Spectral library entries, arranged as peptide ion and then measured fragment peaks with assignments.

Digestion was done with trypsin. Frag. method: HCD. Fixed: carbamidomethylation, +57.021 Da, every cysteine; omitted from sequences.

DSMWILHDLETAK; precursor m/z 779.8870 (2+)
159.092 0.75 <W immonium>
171.149 0.13
199.145 0.06
201.124 0.07 <y2-NH3>
203.067 0.09 <b2>
218.150 0.12 <y2>
229.119 0.07 <internal-DL>
251.103 1.00
272.177 0.09
279.098 0.85
294.183 0.12
316.097 0.24 <b3-H2O>
318.128 0.06 <internal-MW>
319.198 0.10 <y3>
334.107 0.16 <b3>
378.167 0.34
401.168 0.06
441.251 0.25
492.193 0.07 <a4>
516.196 0.06
520.189 0.21 <b4>
530.209 0.06
554.337 0.15
561.328 0.12 <y5>
608.306 0.07
613.336 0.08 <y10++>
633.266 0.09 <b5>
676.354 0.16 <y6>
681.328 0.06
762.379 0.07
813.411 0.34 <y7>
839.464 0.12
926.498 0.45 <y8>
954.491 0.15
998.449 0.06 <b8>
1039.578 0.26 <y9>
1065.528 0.06
1083.539 0.32
1182.610 0.34
1225.666 0.13 <y10>
How sure: high, 99%